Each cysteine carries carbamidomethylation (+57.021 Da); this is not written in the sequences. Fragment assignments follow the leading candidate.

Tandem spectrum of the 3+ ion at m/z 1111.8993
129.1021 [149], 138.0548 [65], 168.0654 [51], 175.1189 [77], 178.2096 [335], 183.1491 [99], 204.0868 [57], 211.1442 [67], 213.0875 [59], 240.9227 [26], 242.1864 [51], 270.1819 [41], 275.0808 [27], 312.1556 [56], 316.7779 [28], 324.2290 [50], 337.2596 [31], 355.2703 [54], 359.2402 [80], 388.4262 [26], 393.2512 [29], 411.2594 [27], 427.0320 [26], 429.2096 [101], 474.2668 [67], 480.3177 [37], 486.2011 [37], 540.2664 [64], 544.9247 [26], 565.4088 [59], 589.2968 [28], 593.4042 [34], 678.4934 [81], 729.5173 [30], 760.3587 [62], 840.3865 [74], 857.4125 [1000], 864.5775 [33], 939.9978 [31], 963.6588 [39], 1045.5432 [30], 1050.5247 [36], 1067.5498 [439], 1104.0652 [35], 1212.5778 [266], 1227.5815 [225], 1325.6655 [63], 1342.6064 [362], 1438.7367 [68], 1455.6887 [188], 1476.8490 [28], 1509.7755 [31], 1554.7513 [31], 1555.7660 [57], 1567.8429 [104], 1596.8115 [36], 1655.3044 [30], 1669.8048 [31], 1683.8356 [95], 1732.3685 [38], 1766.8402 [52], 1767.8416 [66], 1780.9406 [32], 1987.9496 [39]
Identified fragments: 175.1189 (y1 +R), 359.2402 (y3 +AI), 474.2668 (y4 +D), 589.2968 (y5 +D), 760.3587 (y7 +GN), 857.4125 (y8 +P), 429.2096 (y8^2), 1067.5498 (y10 +PI), 1227.5815 (y11 +C), 1342.6064 (y12 +D), 1455.6887 (y13 +I), 1554.7513 (y14 +V), 1766.8402 (y16 +PD), 242.1864 (b2 +LK), 355.2703 (b3 +I), 565.4088 (b5 +PI), 678.4934 (b6 +I), 963.6588 (b9 +SVV), 1567.8429 (b14), 939.9978 (b17^2 +PDV), 840.3865 (y8-NH3), 1050.5247 (y10-NH3), 337.2596 (b3-H2O), 1045.5432 (b19-NH3^2), 183.1491 (internal-IP-CO), 211.1442 (internal-IP), 213.0875 (internal-PD), 275.0808 (internal-NC), 312.1556 (internal-PDV), 324.2290 (internal-IPI), 411.2594 (internal-PIIS), 486.2011 (internal-IDCP), 540.2664 (internal-PDVID), 1555.7660 (y14 isotope), 1767.8416 (y16 isotope)
Shortlist:
  LKIPIISVVDTNCNPDVIDCPIPGNDDAIR, probability 99%
Modifications: only the fixed ones | Molecular formula: C143H237N39O48S2 | Explained intensity: 69% | Neutral mass: 3332.676 Da

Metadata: Sample from Borreliella burgdorferi.